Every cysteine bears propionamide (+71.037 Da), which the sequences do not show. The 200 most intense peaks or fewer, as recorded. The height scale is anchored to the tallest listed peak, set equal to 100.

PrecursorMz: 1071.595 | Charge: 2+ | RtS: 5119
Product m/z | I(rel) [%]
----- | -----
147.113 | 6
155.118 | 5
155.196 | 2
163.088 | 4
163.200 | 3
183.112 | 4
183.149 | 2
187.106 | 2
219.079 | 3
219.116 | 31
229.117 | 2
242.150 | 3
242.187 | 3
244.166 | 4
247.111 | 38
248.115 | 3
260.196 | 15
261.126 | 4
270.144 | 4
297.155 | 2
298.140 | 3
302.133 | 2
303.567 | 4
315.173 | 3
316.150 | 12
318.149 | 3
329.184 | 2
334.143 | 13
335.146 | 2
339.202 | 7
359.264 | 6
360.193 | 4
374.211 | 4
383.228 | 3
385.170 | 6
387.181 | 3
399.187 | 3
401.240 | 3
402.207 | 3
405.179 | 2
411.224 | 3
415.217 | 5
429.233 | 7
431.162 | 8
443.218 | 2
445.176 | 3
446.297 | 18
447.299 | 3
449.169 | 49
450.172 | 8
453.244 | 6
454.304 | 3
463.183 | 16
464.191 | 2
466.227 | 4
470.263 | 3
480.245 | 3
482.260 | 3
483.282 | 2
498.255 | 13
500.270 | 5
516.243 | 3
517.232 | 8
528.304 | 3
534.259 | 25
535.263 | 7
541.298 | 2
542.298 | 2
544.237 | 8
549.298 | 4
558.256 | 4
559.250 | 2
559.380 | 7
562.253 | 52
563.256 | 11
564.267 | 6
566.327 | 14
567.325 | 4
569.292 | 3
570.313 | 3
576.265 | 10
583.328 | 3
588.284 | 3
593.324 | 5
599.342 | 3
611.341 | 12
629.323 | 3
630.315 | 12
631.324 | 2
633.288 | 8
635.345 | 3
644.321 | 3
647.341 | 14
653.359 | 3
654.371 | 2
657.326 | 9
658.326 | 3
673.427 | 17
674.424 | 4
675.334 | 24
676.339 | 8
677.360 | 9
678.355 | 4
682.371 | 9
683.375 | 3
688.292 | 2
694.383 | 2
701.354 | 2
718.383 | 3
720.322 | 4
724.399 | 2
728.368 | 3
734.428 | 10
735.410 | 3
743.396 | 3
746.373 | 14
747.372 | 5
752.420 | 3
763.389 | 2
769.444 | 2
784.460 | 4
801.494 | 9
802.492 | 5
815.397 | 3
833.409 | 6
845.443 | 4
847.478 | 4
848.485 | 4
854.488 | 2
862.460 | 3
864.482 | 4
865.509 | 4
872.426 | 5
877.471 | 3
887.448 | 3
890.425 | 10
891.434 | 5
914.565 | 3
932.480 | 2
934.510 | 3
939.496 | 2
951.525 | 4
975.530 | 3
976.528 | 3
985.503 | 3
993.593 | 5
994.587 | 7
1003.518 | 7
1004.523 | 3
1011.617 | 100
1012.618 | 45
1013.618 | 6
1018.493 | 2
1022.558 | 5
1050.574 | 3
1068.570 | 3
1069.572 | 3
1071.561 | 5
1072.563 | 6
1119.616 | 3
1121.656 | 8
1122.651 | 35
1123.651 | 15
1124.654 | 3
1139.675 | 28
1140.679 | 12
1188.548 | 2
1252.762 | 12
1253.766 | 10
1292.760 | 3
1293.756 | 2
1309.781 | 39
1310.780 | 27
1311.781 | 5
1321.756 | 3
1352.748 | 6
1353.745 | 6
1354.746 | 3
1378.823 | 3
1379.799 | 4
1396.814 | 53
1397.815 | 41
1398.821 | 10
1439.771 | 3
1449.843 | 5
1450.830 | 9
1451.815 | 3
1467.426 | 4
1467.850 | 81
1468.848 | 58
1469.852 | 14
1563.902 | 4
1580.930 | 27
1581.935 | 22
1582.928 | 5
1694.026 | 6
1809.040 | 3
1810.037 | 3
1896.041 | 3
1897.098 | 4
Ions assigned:
- y1, 147.113
- y2, 260.196
- y3, 359.264
- y4, 446.297
- y5, 559.380
- y6, 673.427
- y8, 914.565
- y9, 1011.617
- y10, 1139.675
- y11, 1252.762
- y12, 1309.781
- y13, 1396.814
- y14, 1467.850
- y14++, 734.428
- y15, 1580.930
- y16, 1694.026
- y17, 1809.040
- b2, 247.111
- b3, 334.143
- b4, 449.169
- b5, 562.253
- b6, 675.334
- b7, 746.373
- b8, 833.409
- b9, 890.425
- b10, 1003.518
- y2-H2O, 242.187
- y7-NH3, 784.460
- y9-NH3, 994.587
- y10-H2O, 1121.656
- y10-NH3, 1122.651
- y12-NH3, 1292.760
- y13-NH3, 1379.799
- y14-H2O, 1449.843
- y14-NH3, 1450.830
- y15-NH3, 1563.902
- b2-CH4SO, 183.112
- b3-CH4SO, 270.144
- b4-CH4SO, 385.170
- b4-H2O, 431.162
- b5-CH4SO, 498.255
- b5-H2O, 544.237
- b6-CH4SO, 611.341
- b6-H2O, 657.326
- b7-CH4SO, 682.371
- b7-H2O, 728.368
- b8-H2O, 815.397
- b10-H2O, 985.503
- a2, 219.116
- a5, 534.259
- a6, 647.341
- a7, 718.383
- internal VS, 187.106
- internal DL, 229.117
- internal IQ, 242.150
- internal SDL-H2O, 298.140
- internal VSD, 302.133
- internal SDL, 316.150
- internal IQP, 339.202
- internal VSDL, 415.217
- internal SDLI, 429.233
- internal PLQN, 453.244
- internal PLQNL, 566.327
- internal PLQNLS, 653.359
- b2 13C, 248.115
- b3 13C, 335.146
- y4 13C, 447.299
- b4 13C, 450.172
- a5 13C, 535.263
- b5 13C, 563.256
- internal PLQNL 13C, 567.325
- b6-H2O 13C, 658.326
- y6 13C, 674.424
- b6 13C, 676.339
- b7-CH4SO 13C, 683.375
- b7 13C, 747.372
- b9 13C, 891.434
- b10 13C, 1004.523
- y9 13C, 1012.618
- y9 13C2, 1013.618
- y10-NH3 13C, 1123.651
- y10-NH3 13C2, 1124.654
- y10 13C, 1140.679
- y11 13C, 1253.766
- y12-NH3 13C, 1293.756
- y12 13C, 1310.780
- y12 13C2, 1311.781
- y13 13C, 1397.815
- y13 13C2, 1398.821
- y14 13C, 1468.848
- y14 13C2, 1469.852
- y15 13C, 1581.935
- y15 13C2, 1582.928
- y17 13C, 1810.037
Sequences that fit:
* M(+15.99)VSDLIASGIQPLQNLSVLK [99%]
Mods: oxidation on M1
From protein: Maleylacetoacetate isomerase (GSTZ1, A0AAA9TXU3)
Location: 220-239
Species: Bos taurus
Residues the ladder does not order: M1-V2, L13-Q14

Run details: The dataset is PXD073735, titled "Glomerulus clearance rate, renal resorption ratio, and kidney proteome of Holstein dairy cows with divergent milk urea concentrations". Biological source: Bos taurus. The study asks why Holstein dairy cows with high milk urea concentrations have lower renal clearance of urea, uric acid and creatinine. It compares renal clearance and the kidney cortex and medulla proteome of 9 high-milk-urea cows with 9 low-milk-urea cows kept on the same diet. Experimental condition: strain: German Holstein; material: kidney cortex and medulla; medium: total mixed ration, 15% crude protein. The peptides result from digestion with trypsin. Acquired on Q Exactive HF.